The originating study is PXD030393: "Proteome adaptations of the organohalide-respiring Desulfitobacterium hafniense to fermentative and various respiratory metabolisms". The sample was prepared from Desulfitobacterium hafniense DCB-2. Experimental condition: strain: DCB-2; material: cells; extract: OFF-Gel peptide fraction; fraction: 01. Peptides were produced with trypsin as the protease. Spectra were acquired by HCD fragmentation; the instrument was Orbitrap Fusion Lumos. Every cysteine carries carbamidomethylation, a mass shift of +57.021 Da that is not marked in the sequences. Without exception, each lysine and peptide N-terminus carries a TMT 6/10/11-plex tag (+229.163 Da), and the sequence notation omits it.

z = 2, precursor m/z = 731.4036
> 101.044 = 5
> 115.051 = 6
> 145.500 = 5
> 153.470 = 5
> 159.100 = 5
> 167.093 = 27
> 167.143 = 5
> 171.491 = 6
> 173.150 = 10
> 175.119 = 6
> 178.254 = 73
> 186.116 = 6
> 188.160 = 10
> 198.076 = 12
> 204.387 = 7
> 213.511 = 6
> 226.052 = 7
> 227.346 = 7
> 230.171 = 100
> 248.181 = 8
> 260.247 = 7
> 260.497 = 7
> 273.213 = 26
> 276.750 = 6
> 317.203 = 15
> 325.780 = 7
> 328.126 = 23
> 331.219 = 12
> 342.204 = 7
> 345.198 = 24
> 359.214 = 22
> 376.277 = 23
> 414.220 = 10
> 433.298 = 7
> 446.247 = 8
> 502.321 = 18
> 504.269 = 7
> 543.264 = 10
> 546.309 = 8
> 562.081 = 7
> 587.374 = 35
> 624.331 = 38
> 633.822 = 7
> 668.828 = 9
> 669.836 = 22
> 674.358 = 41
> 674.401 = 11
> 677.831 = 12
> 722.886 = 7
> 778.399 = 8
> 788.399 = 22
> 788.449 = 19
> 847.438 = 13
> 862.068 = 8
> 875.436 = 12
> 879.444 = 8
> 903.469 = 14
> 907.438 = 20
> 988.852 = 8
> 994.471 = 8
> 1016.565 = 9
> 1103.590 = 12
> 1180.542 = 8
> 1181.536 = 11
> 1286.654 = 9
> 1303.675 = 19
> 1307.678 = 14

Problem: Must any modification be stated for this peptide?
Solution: Nope.

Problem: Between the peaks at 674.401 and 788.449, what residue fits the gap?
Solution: The residue matching the gap of 114.048 is asparagine (N), residue mass 114.043.

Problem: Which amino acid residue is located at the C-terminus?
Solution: Lysine, i.e. K.

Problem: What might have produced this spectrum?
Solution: ESLDNSPNK, confident

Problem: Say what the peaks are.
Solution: 230.171 intact tag, 331.219 a1, 359.214 b1, 376.277 y1, 446.247 b2, 587.374 y3, 674.358 b4, 674.401 y4, 722.886 parent-NH3 2+, 788.399 b5, 788.449 y5, 847.438 a6, 875.436 b6, 903.469 y6, 1016.565 y7, 1103.590 y8

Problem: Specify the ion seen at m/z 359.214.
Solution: For m/z 359.214, the assignment is b1: the first residue (E), charge 1+.

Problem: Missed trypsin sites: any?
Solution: Missed cleavages: none.

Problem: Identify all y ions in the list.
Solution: y1, y3, y4, y5, y6, y7 and y8.